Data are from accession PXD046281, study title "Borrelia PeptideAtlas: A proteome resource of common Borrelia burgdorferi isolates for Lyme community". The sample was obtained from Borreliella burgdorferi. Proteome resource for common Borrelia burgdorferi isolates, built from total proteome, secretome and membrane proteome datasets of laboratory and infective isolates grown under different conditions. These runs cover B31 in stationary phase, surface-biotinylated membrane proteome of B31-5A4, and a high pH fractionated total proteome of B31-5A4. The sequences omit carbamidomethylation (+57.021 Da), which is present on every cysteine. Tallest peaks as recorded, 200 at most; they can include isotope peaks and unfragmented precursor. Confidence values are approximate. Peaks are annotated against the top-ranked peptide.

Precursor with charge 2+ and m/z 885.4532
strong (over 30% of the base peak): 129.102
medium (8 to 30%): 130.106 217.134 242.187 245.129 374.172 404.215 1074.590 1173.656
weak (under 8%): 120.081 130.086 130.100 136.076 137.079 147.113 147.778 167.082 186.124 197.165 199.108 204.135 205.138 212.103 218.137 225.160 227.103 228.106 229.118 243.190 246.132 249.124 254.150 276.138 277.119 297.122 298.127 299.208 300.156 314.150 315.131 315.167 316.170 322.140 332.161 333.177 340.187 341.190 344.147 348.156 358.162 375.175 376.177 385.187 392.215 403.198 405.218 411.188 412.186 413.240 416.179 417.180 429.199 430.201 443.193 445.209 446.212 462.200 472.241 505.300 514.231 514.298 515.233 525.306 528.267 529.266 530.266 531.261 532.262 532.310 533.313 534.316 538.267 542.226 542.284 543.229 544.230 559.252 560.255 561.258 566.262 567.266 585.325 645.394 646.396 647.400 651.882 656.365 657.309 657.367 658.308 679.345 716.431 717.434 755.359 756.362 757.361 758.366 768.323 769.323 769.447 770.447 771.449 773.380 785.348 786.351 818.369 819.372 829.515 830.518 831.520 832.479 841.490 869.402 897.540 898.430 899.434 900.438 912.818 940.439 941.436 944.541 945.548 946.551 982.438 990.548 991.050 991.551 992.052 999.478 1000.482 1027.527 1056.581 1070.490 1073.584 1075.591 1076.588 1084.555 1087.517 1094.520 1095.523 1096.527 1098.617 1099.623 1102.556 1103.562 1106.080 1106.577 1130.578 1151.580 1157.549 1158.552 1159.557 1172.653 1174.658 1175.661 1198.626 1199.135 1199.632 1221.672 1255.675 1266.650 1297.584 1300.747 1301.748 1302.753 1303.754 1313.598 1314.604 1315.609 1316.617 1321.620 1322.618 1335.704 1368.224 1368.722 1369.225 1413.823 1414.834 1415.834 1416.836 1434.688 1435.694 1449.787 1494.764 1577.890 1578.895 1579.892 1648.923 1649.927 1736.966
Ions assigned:
- y1 +K, 147.113
- y2 +G, 204.135
- y3 +E, 333.177
- y4 +A, 404.215
- y5 +K, 532.310
- y6 +L, 645.394
- y7 +A, 716.431
- y8 +L, 829.515
- y9 +D, 944.541
- y10 +E, 1073.584
- y11 +V, 1172.653
- y12 +K, 1300.747
- y13 +I, 1413.823
- y1-H2O, 129.102
- y1-NH3, 130.086
- y2-H2O, 186.124
- y3-H2O, 315.167
- y5-H2O, 514.298
- b7-H2O²⁺, 462.200
- Y immonium, 136.076
- y1-H2O M+1, 130.106
- Y immonium M+1, 137.079
- y2 M+1, 205.138
- y3-H2O M+1, 316.170
- y4 M+1, 405.218
- y5 M+1, 533.313
- y5 M+2, 534.316
- y7 M+1, 717.434
- y8 M+1, 830.518
- y8 M+2, 831.520
- y12 M+1, 1301.748
- y12 M+2, 1302.753
- y12 M+3, 1303.754
Possible peptides:
1) [Acetyl]-AY[Phospho]IKVEDLALKAEGK - probable
Mods: acetylation on the N-terminus and phosphorylation on Y2 | Elemental formula: C77H129N18O27P | Calculated monoisotopic mass: 1768.9012 Da | Cleavages seen: 13 of 14 | Precursor neutral mass: 1768.892 Da | Residues the ladder does not order: A1-Y2